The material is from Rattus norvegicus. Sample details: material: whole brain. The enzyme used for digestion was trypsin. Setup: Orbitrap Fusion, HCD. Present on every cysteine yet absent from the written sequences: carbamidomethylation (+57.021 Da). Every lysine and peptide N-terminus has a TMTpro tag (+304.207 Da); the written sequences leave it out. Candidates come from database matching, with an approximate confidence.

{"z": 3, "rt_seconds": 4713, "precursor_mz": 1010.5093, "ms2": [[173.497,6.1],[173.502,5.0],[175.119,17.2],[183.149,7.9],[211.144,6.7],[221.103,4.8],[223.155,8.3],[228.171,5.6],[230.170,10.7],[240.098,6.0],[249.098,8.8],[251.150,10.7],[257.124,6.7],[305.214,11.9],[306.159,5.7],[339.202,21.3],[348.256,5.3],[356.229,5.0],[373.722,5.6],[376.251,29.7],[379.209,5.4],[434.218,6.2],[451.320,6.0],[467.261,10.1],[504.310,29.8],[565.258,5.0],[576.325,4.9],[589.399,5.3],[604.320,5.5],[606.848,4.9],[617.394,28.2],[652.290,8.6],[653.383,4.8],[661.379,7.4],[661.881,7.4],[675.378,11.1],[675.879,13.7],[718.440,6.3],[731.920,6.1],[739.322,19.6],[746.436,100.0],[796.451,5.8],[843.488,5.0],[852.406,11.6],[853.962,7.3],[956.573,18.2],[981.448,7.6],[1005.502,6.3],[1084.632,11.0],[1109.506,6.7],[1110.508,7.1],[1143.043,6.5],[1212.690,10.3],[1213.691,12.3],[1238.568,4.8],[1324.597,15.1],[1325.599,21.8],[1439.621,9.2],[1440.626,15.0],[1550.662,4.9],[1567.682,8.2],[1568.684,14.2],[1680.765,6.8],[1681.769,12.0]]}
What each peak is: 746.436 = b4, 504.310 = b2, 376.251 = b1, 617.394 = b3, 1325.599 = y11+i, 339.202 = internal PLQ, 739.322 = y6, 956.573 = b6, 175.119 = y1, 1324.597 = y11, 1440.626 = y12+i, 1568.684 = y13+i, 675.879 = b9²⁺+i, 1213.691 = b8+i, 1681.769 = y14+i, 305.214 = intact tag, 852.406 = y7, 675.378 = b9²⁺, 1084.632 = b7, 251.150 = internal HL, 1212.690 = b8, 467.261 = internal PLQQ, 1439.621 = y12, 652.290 = y5, 223.155 = internal HL-CO, 1567.682 = y13, 183.149 = internal PL-CO, 981.448 = y8, 1110.508 = y9+i, 1680.765 = y14, 1109.506 = y9, 211.144 = internal PL, 257.124 = internal QQ, 718.440 = a4, 434.218 = y3, 731.920 = b10²⁺, 306.159 = y2, 604.320 = internal PLQQH, 379.209 = internal QHL, 348.256 = a1, 589.399 = a3, 565.258 = y4, 843.488 = b5, 1550.662 = y13-NH3
Interpretation: AQLEPLQQHLQDSQQEISSMQMR, 99%
Modifications: only the fixed ones; Precursor error: +1.0 ppm; Bonds covered: 21 of 22; Protein match: Epidermal growth factor receptor pathway substrate 15 (Eps15, A0A8I5YC99); Taxon: Rattus norvegicus; Order taken from the database: S13-Q14